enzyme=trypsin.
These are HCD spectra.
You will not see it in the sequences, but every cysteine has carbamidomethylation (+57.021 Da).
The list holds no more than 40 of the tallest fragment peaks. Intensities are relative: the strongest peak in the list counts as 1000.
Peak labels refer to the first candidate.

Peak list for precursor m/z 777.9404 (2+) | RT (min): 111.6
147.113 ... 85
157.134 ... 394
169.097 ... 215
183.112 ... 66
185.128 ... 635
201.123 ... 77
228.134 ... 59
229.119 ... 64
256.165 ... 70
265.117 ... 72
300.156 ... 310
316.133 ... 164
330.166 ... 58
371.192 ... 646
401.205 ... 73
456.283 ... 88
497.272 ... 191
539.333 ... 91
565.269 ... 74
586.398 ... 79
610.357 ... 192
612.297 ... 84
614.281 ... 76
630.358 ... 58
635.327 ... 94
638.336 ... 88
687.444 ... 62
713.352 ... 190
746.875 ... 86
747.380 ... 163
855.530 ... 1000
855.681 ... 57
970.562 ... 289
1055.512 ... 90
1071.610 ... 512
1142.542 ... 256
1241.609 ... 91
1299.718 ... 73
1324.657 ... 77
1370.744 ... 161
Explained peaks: 147.113 (y1 +K); 586.398 (y6); 687.444 (y7 +T); 855.530 (y9 +PA); 970.562 (y10 +D); 1071.610 (y11 +T); 1299.718 (y13 +DI); 1370.744 (y14 +A); 185.128 (b2 +AL); 256.165 (b3 +A); 371.192 (b4 +D); 157.134 (a2); 169.097 (int PA); 201.123 (int DI-CO); 228.134 (int GAV); 229.119 (int DI); 300.156 (int LAD); 330.166 (int DIT); 401.205 (int ADIT); 497.272 (int PATGAV)
Candidate peptides:
1. ALADITDPATGAVIVK (prob. 99%)
Modifications: none | Calculated monoisotopic mass: 1553.8665 Da | Error: -0.1 ppm | Matched intensity: 70% | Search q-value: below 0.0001 | Protein match: Formate dehydrogenase-O major subunit (fdoG, P32176) | Protein positions: 701-716 | Organism: Escherichia coli | Residues the ladder does not order: A1-L2, P8-A9, G11-V15